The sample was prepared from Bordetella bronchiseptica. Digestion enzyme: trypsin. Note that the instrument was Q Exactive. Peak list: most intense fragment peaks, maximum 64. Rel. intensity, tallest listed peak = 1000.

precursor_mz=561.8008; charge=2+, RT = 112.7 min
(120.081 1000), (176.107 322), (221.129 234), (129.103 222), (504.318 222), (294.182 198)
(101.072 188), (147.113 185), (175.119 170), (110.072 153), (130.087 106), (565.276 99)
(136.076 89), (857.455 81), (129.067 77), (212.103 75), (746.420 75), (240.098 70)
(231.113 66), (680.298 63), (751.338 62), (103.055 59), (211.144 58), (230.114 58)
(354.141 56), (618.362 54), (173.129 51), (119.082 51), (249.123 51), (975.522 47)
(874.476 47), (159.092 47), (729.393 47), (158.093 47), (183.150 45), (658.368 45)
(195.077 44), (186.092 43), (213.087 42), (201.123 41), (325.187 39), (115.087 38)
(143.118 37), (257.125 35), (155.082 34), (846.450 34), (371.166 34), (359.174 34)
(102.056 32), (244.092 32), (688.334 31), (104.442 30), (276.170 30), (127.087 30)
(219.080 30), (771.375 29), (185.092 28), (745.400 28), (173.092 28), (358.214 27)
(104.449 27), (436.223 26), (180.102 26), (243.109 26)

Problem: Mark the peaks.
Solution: y1 +K at 147.113 | y2 +F at 294.182 | y4 +PL at 504.318 | y5 +N at 618.362 | y6 +Q at 746.420 | y7 +Q at 874.476 | y8 +T at 975.522 | b2 +FT at 249.123 | y1-H2O at 129.103 | y1-NH3 at 130.087 | y2-H2O at 276.170 | y6-NH3 at 729.393 | y7-NH3 at 857.455 | b2-H2O at 231.113 | b3-H2O at 359.174 | a2 at 221.129 | internal PL-CO at 183.150 | internal PL at 211.144 | internal NP at 212.103 | internal TQ at 230.114 | internal QN at 243.109 | internal QQ at 257.125 | internal NPL at 325.187 | internal PLF at 358.214 | internal QQN at 371.166 | immonium Q at 101.072 | immonium F at 120.081

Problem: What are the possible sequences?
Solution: FTQQNPLFK
Certainty: high, 99%

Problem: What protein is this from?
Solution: Small ribosomal subunit protein bS18 (rpsR, Q7WL33), residues 13 to 21.

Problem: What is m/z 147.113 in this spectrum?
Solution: The signal at m/z 147.113 corresponds to y1, namely the last residue (K), charge 1+.

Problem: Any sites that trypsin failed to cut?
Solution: Missed cleavages: none.

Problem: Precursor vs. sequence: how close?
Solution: The computed m/z is 561.8007; the error is therefore +0.1 ppm.